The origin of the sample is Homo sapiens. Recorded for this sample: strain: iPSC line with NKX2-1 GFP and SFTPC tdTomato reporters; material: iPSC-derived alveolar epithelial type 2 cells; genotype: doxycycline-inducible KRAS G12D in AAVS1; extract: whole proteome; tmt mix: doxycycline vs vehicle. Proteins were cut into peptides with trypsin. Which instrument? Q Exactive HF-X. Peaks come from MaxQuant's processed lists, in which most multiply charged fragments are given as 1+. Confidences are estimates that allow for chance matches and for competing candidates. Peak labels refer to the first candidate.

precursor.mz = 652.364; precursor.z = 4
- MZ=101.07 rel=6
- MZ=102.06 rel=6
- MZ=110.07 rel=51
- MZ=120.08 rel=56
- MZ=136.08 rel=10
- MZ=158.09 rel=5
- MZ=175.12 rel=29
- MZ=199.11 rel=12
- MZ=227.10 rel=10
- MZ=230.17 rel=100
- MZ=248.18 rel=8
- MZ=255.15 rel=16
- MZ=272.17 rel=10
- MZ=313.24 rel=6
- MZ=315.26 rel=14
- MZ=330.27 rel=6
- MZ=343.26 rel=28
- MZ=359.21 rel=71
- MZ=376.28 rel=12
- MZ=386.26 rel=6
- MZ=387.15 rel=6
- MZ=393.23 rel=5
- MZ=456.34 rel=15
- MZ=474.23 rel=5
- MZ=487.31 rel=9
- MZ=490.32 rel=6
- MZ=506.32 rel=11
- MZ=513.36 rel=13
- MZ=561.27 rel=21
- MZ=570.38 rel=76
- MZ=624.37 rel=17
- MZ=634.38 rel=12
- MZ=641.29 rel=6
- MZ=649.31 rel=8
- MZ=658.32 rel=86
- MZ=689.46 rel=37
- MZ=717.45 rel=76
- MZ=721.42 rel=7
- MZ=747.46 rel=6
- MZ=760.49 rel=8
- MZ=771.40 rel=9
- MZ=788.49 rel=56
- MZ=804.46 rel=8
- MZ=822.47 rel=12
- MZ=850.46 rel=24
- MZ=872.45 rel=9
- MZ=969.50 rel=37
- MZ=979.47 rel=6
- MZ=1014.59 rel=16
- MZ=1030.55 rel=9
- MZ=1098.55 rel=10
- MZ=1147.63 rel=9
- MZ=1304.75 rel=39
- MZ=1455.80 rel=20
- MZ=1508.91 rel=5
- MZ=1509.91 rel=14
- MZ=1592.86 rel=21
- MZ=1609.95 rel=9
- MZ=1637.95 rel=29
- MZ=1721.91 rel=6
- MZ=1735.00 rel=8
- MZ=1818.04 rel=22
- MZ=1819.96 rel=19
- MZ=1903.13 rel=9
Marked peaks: 175.12: y1+ +R; 272.17: y2+ +P; 359.21: y3+ +S; 474.23: y4+ +D; 561.27: y5+ +S; 658.32: y6+ +P; 771.40: y7+ +L; 872.45: y8+ +T; 969.50: y9+ +P; 1098.55: y10+ +E; 1455.80: y11+ +K[TMT6plex]; 1592.86: y12+ +H; 1721.91: y13+ +E; 343.26: b1+ +[TMT6plex]-I; 456.34: b2+ +L; 513.36: b3+ +G; 570.38: b4+ +G; 717.45: b5+ +F; 788.49: b6+ +A; 1014.59: b8+ +PE; 1508.91: b10+ +HK[TMT6plex]; 1637.95: b11+ +E; 1735.00: b12+ +P; 158.09: y1-NH3+; 255.15: y2-NH3+; 641.29: y6-NH3+; 1818.04: b13-H2O+; 315.26: a1+; 689.46: a5+; 760.49: a6+; 1609.95: a11+; 199.11: int. PT; 227.10: int. PE; 387.15: int. PSDS; 487.31: int. K[TMT6plex]E; 624.37: int. EHK[TMT6plex]; 721.42: int. PEHK[TMT6plex]; 850.46: int. PEHK[TMT6plex]E; 102.06: imm E; 110.07: imm H; 120.08: imm F; 230.17: cleaved tag
Call: [TMT6plex]-ILGGFAPEHK[TMT6plex]EPTLPSDSPR
P(correct): 99%
Other contenders: none
Formula: C112[13C]8H190N28[15N]2O34 | Protein match: Non-receptor tyrosine-protein kinase TNK1 (TNK1, Q13470) | Position in protein: 79-98 | Observed mass: 2605.427 Da | Order not shown by the fragments: none